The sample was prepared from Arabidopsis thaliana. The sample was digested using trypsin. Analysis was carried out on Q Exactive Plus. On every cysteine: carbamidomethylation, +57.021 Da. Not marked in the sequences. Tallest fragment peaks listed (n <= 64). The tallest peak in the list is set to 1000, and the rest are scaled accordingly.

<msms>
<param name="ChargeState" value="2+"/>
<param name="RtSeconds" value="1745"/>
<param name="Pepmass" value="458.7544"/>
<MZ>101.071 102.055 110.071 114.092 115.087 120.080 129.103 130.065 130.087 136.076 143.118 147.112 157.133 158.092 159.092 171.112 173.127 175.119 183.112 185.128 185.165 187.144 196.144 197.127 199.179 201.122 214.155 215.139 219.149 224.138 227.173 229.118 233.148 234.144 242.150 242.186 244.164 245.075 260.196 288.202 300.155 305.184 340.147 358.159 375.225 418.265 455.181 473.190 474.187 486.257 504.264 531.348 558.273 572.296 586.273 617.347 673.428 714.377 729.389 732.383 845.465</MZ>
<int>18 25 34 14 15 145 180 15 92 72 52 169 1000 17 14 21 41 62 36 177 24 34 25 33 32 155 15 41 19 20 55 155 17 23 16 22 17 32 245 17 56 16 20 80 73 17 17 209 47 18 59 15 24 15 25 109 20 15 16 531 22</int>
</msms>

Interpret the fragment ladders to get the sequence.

Since the precursor at m/z 458.7544 has charge 2+, its neutral mass is 915.494 Da.

y ladder from the C-terminus, baseline water + proton = 19.018:
y1 147.112: +128.094 = K
y2 260.196: +113.084 = L/I
y3 375.225: +115.029 = D
y4 504.264: +129.039 = E
y5 617.347: +113.083 = L/I
y6 732.383: +115.036 = D
y7 845.465: +113.082 = L/I
Subtract the last y ion from the whole peptide (MH+): 71.04 = A

From a start of one proton (1.007), the b ions read from the N-terminal end:
b2 185.128: +184.121 = a gap (could be A + L/I, in either order)
b3 300.155: +115.027 = D

The peptide that matches is AIDLEDIK, with a calculated mass of 915.491 Da. The mass differences alone cannot distinguish L from I.

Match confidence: 99%
Ions assigned:
mz,ion
147.112,y1
260.196,y2
375.225,y3
504.264,y4
617.347,y5
732.383,y6
845.465,y7
185.128,b2
300.155,b3
129.103,y1-H2O
130.087,y1-NH3
242.186,y2-H2O
486.257,y4-H2O
714.377,y6-H2O
157.133,a2
201.122,internal-ID-CO
229.118,internal-ID
245.075,internal-ED
340.147,internal-DLE-H2O
358.159,internal-DLE
473.190,internal-DLED
102.055,E immonium